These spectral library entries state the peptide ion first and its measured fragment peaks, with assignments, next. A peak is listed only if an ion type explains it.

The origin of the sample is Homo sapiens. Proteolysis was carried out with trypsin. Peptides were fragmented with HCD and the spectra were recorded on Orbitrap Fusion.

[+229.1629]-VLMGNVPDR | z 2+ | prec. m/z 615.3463
(158.092, 13) (y1-NH3+)
(175.118, 69) (y1+)
(230.169, 100) (tag ion)
(273.118, 9) (y2-NH3+)
(301.243, 17) (a1+)
(329.237, 21) (b1+)
(370.171, 23) (y3-NH3+)
(387.196, 11) (y3+)
(442.323, 18) (b2+)
(573.359, 8) (b3+)
(630.383, 7) (b4+)
(657.330, 6) (y6+)
(716.435, 6) (a5+)
(744.426, 33) (b5+)
(788.368, 7) (y7+)
(815.493, 6) (a6+)
(843.487, 14) (b6+)
(901.454, 21) (y8+)
(1055.562, 8) (b8+)
How sure: almost certain

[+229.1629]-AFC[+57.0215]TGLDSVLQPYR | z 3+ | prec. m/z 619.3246
(120.081, 76) (immonium F)
(136.076, 98) (immonium Y)
(175.119, 49) (y1+)
(230.170, 100) (tag ion)
(301.207, 19) (b1+)
(418.208, 29) (y3-NH3+)
(435.235, 45) (y3+)
(448.276, 25) (b2+)
(563.291, 20) (y4+)
(608.305, 23) (b3+)
(676.377, 49) (y5+)
(709.356, 21) (b4+)
(766.379, 84) (b5+)
(862.477, 19) (y7+)
(879.463, 12) (b6+)
(977.499, 25) (y8+)
(994.487, 21) (b7+)
(1063.510, 13) (b8-H2O+)
How sure: almost certain

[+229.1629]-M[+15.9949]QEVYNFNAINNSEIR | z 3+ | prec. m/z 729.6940
(120.080, 98) (immonium F)
(136.075, 100) (immonium Y)
(158.092, 13) (y1-NH3+)
(175.118, 40) (y1+)
(186.086, 13) (internal-NA)
(229.093, 6) (internal-NN)
(230.169, 67) (tag ion)
(234.123, 10) (internal-NF-CO)
(262.117, 17) (internal-NF)
(271.176, 9) (y2-NH3+)
(278.112, 22) (internal-YN)
(288.202, 33) (y2+)
(377.204, 14) (b1+)
(417.245, 7) (y3+)
(504.272, 15) (y4+)
(505.262, 20) (b2+)
(570.305, 37) (b3-CH4SO+)
(601.296, 9) (y5-NH3+)
(618.316, 16) (y5+)
(634.304, 69) (b3+)
(669.376, 33) (b4-CH4SO+)
(715.338, 20) (y6-NH3+)
(732.361, 75) (y6+)
(733.370, 95) (b4+)
(832.437, 18) (b5-CH4SO+)
(845.443, 46) (y7+)
(896.433, 25) (b5+)
(916.480, 32) (y8+)
(946.483, 31) (b6-CH4SO+)
(1010.478, 29) (b6+)
(1030.524, 33) (y9+)
(1291.629, 6) (y11+)
How sure: almost certain